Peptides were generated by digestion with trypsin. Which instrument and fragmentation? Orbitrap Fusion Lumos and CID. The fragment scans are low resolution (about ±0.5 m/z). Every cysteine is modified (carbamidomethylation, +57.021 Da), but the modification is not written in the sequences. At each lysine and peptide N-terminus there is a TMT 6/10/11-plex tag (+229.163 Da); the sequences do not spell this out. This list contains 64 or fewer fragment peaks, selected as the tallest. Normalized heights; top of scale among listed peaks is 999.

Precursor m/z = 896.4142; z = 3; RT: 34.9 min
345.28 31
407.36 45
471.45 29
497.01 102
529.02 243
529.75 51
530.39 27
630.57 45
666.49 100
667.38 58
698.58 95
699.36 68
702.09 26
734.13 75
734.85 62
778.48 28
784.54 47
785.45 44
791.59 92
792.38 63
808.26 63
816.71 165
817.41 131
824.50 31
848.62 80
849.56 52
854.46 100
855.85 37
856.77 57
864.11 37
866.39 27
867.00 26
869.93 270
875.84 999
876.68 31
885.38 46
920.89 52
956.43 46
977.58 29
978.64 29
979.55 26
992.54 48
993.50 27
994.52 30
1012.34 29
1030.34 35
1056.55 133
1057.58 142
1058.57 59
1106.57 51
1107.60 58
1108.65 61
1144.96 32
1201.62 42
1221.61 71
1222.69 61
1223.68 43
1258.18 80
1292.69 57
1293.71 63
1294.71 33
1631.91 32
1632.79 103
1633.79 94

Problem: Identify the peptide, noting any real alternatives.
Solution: DSPHM(ox)QDPNQADEEAM(ox)TQIIR (confident)

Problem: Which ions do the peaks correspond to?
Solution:
345.28	b1
407.36	b5^2
471.45	b6^2
529.02	b7^2
630.57	y5
666.49	b4
698.58	b10^2
734.13	b11^2
791.59	b12^2
816.71	y14^2
848.62	y7
849.56	y7+i
855.85	b13^2
977.58	y8
1056.55	b7
1106.57	y9
1221.61	y10
1222.69	y10+i
1292.69	y11
1631.91	y14

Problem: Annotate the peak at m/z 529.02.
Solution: The identity of the m/z 529.02 peak is b7^2: the first 7 residues (DSPHMQD), charge 2+.

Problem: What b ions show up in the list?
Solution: b1, b4, b5, b6, b7, b10, b11, b12 and b13.